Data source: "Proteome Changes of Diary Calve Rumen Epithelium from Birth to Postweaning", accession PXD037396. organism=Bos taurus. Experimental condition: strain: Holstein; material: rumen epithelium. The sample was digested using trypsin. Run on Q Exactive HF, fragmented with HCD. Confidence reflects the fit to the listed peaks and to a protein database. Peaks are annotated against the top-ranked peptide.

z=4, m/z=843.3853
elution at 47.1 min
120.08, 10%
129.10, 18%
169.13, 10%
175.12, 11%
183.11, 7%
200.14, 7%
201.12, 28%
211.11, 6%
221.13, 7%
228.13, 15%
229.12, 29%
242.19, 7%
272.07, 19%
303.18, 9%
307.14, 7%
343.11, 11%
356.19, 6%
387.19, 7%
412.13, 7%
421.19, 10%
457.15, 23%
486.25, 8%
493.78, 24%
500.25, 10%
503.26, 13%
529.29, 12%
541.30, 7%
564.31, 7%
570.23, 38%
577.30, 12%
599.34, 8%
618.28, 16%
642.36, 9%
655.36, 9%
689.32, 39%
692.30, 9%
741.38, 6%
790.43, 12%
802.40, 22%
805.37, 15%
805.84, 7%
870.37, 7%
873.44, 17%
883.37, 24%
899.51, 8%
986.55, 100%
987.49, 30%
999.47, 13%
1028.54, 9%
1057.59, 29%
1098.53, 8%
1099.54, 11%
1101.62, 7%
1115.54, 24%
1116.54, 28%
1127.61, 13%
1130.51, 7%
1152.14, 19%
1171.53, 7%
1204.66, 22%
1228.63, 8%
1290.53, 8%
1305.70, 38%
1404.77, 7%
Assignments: 129.10: y_1-H2O+, 228.13: b_2+, 999.47: y_9+, 120.08: imm(F), 421.19: y_3+, 692.30: y_6+, 1290.53: y_11+, 307.14: y_2+, 1130.51: y_10+, 200.14: a_2+, 356.19: b_3+, 211.11: b_2-NH3+
Match: INQTDTKPVQMMNMEATFC(cam)MGHIDGVNC(cam)K (good)
Formula: C138H224N40O46S6 | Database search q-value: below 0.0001 | From protein: Serpin B5 (SERPINB5, A0A3Q1NF64) | Protein's organism: Bos taurus | Residues whose order the peaks leave open: I1-N2, T4-F18, G21-I23, D24-V26, C28-K29